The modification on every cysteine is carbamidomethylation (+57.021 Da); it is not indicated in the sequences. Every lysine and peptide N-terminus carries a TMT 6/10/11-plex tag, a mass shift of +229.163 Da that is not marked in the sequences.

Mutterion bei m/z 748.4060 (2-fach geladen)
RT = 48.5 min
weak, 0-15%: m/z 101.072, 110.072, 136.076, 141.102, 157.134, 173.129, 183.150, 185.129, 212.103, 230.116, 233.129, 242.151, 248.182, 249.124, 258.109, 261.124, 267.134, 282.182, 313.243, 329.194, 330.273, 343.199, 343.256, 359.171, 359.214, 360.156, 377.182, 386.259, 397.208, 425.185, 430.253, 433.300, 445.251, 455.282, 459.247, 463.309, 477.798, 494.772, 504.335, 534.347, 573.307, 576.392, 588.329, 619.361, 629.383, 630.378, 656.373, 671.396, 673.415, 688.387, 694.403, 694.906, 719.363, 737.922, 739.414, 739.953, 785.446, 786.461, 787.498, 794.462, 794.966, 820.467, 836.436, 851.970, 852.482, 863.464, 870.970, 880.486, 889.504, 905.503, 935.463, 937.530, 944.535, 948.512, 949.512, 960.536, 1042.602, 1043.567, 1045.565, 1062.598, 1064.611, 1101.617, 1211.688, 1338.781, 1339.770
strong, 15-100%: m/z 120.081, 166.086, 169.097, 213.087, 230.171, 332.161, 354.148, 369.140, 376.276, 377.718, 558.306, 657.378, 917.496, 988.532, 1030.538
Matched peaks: Imm-Q at 101.07 | Imm-F at 120.08 | Imm-Y at 136.08 | y1 at 166.09 | cleaved tag at 230.17 | y2-H2O at 249.12 | y2 at 267.13 | internal PYA at 332.16 | internal LQT at 343.20 | b1 at 359.21 | y3-H2O at 377.18 | b2 at 430.25 | b3 at 558.31 | internal PYALQ at 573.31 | a4 at 629.38 | b4 at 657.38 | a6 at 889.50 | b6 at 917.50 | a7 at 960.54 | b7 at 988.53 | b8 at 1101.62
Peptide candidates:
  EAQVPYALQTF, 0.99
Monoisotopic mass: 1494.7921 Da | Precursor error: +3.5 ppm | Explained intensity: 43% | Backbone bonds with an ion: 9 of 10 | Neutral mass: 1494.797 Da | Specificity: one end was not made by the enzyme | Order not shown by the fragments: P5-Y6

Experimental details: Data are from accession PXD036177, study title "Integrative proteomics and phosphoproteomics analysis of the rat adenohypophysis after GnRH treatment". The sample material stems from Rattus norvegicus. Experimental condition: material: adenohypophysis; multiplexed conditions: negative control and GnRH (gonadorelin) treated. Proteins were proteolysed with trypsin. Fragmentation was carried out by HCD, with Q Exactive HF as the instrument.